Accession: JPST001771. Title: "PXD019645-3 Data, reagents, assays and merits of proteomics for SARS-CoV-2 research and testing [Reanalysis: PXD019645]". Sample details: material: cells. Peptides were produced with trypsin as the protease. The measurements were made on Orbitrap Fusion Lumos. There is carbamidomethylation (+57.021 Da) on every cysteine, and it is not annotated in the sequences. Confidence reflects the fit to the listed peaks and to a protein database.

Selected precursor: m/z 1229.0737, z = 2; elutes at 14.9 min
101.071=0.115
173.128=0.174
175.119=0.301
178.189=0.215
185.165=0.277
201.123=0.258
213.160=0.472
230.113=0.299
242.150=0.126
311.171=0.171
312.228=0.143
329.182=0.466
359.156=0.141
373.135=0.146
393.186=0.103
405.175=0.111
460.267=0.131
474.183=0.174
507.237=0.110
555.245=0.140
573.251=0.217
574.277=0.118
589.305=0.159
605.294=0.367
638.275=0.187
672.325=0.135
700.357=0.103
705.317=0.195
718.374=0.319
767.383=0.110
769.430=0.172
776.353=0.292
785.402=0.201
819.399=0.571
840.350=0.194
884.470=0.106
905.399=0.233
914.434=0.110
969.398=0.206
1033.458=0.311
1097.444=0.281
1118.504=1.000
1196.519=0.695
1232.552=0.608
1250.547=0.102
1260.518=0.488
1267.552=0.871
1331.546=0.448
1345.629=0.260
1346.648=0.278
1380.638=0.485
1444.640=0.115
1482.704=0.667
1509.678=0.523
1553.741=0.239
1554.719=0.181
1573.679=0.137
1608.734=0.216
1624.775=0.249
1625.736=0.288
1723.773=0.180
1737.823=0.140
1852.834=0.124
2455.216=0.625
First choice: LVVTQEDVELAYQEAMMNM[+15.9949]AR 98%
Mods: oxidation on M19
Formula: C103H169N27O36S3
Error: -2.3 ppm
Intensity explained: 51%
Bond coverage: 14 of 20
Residues the ladder does not order: L1-V2, T4-D7, A15-M16, M19-A20
Peak labels: 101.071 imm. Q, 175.119 y1, 185.165 a2, 213.160 b2, 311.171 VTQ-H2O internal, 312.228 b3, 329.182 VTQ internal, 359.156 TQE internal, 373.135 QED internal, 393.186 y3, 474.183 TQED internal, 507.237 y4, 574.277 y5-CH4SO, 638.275 y5, 705.317 y6-CH4SO, 767.383 b7-H2O, 776.353 y7-CH4SO, 785.402 b7, 840.350 y7, 884.470 b8, 905.399 y8-CH4SO, 969.398 y8, 1033.458 y9-CH4SO, 1097.444 y9, 1196.519 y10-CH4SO, 1260.518 y10, 1267.552 y11-CH4SO, 1331.546 y11, 1380.638 y12-CH4SO, 1444.640 y12, 1509.678 y13-CH4SO, 1573.679 y13, 1723.773 y15-CH4SO